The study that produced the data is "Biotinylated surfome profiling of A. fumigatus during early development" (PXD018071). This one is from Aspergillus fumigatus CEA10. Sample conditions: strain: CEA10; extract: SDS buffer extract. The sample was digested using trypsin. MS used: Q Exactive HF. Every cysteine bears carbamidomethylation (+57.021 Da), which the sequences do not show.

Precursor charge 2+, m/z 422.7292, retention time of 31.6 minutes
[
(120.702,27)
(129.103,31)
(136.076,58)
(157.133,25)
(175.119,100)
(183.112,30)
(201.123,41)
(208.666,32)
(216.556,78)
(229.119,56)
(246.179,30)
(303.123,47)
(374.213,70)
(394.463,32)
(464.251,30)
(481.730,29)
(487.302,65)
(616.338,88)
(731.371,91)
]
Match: LDEIAQR
Certainty: confident
PTMs: none
Formula: C35H61N11O13
Theoretical neutral mass: 843.4450 Da
Precursor mass error: -1.4 ppm
Share of listed intensity explained: 53%
Bonds covered: 5 of 6
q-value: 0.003
Protein: Eukaryotic translation initiation factor 3 subunit A (tif32, Q4WJQ1)
Precursor neutral mass: 843.444 Da
Order not fixed by the main ion series: A5-Q6
Peaks accounted for: 175.119 = y1, 201.123 = a2, 229.119 = b2, 374.213 = y3, 487.302 = y4, 616.338 = y5, 731.371 = y6